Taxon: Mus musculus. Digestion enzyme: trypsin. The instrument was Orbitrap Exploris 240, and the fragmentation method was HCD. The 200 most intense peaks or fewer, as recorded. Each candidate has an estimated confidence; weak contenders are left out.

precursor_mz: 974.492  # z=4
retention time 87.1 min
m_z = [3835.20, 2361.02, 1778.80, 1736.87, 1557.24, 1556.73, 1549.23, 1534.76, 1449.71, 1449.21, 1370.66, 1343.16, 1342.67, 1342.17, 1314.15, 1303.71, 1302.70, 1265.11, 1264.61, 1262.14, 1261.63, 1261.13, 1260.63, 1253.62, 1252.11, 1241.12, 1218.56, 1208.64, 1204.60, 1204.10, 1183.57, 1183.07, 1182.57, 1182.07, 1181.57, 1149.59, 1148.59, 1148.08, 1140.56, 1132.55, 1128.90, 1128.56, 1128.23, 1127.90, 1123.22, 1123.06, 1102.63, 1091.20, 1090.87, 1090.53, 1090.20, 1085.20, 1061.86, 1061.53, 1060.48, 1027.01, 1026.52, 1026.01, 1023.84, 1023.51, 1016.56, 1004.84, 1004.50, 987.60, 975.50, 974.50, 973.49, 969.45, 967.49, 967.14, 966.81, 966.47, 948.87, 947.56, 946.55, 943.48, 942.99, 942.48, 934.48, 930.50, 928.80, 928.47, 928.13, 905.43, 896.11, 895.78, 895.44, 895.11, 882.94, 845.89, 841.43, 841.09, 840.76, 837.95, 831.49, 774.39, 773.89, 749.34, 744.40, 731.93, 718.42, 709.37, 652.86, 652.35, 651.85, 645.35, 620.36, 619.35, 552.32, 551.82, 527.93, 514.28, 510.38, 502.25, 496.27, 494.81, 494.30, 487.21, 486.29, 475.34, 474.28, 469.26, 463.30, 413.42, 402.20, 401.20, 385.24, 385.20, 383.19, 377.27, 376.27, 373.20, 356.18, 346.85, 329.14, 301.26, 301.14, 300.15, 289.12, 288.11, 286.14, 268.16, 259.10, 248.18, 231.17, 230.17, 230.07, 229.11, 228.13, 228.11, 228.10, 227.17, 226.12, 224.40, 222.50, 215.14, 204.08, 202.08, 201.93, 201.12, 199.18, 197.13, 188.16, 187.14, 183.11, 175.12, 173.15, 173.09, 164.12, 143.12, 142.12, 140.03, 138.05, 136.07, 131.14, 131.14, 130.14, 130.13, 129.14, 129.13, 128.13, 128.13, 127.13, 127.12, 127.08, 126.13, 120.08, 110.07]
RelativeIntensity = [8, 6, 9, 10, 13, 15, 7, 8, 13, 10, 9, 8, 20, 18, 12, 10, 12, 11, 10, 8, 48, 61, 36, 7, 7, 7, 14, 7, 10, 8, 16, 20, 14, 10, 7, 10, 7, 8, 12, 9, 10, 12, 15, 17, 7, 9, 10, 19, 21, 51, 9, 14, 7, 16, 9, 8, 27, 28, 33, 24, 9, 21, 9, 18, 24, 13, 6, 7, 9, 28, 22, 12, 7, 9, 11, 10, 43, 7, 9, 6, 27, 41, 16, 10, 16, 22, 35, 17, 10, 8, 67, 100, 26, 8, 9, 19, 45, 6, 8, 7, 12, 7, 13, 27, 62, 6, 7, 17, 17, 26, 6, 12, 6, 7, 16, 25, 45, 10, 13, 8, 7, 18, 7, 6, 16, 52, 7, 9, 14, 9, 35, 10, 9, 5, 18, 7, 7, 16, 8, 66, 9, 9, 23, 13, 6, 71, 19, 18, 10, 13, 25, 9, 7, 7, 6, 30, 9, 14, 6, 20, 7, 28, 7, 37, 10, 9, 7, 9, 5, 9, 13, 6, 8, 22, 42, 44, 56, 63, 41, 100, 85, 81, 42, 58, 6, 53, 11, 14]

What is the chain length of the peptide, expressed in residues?
Residue count: 30.

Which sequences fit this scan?
ITADLLSNGIDVYPQK[TMT6plex]EFDEDAEDRLVNEK[TMT6plex] (confidence 99%)

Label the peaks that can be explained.
tag reporter at 129.13, tag reporter at 128.13, tag reporter at 128.13, intact tag at 230.17, internal TAD at 288.11, tag reporter at 130.13, y(9)^2 at 651.85, y(17)^2 iso1 at 1261.13, tag reporter at 127.12, tag reporter at 130.14, tag reporter at 126.13, b(4) at 401.20, y(17)^2 iso2 at 1261.63, y(6)^2 at 494.30, y(11)^2 at 773.89, tag reporter at 131.14, tag reporter at 127.13, tag reporter at 131.14, tag reporter at 129.14, y(19)^3 iso1 at 928.47, a(2) at 187.14, y(17)^2 at 1260.63, y(1) at 376.27, y(18)^3 iso1 at 895.44, b(2) at 215.14, b(2)-H2O at 197.13, y(20)^3 iso2 at 967.14, y(9)^2 iso1 at 652.35, y(19)^3 iso2 at 928.80, y(7)^2 at 551.82, y(17)^3 at 840.76, y(6)^2 iso1 at 494.81, internal SNG at 259.10, y(18)^3 iso2 at 895.78, immonium Y at 136.07, y(20)^3 iso1 at 966.81, y(18)^2 iso1 at 1342.67, y(11)^2 iso1 at 774.39, y(18)^2 at 1342.17, y(6) at 987.60, y(18)^3 at 895.11, y(3) at 619.35, y(25)^3 at 1127.90, y(7)^2 iso1 at 552.32, b(4) iso1 at 402.20, b(5)-H2O at 496.27, y(18)^3 iso3 at 896.11, y(19)^3 at 928.13, internal ADL at 300.15, y(25)^3 iso1 at 1128.23, b(4)-H2O at 383.19, internal PQK[TMT6plex]EFD at 974.50, y(9)^2 iso2 at 652.86, a(5) at 486.29, y(20)^2 iso1 at 1449.71, b(5) at 514.28, y(9) at 1302.70, y(20)^3 at 966.47, y(4) at 718.42, y(25)^3 iso2 at 1128.56, immonium F at 120.08, y(7) at 1102.63, a(4) at 373.20, y(25)^3 iso3 at 1128.90, y(9) iso1 at 1303.71, y(20)^2 at 1449.21, internal GID at 286.14, b(3)-H2O at 268.16, y(1) iso1 at 377.27, internal GIDV at 385.20, y(24)^3 at 1090.20, y(18)^2 iso2 at 1343.16, internal TAD iso1 at 289.12, y(15)^2 at 1148.08, y(17)^2 iso3 at 1262.14, y(17)-NH3^2 at 1252.11, y(14)^2 at 969.45, y(10)^2 at 709.37, y(3) iso1 at 620.36, y(15)^2 iso1 at 1148.59, intact tag iso1 at 231.17

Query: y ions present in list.
y1, y3, y4, y6, y7, y9, y10, y11, y14, y15, y17, y18, y19, y20, y24 and y25.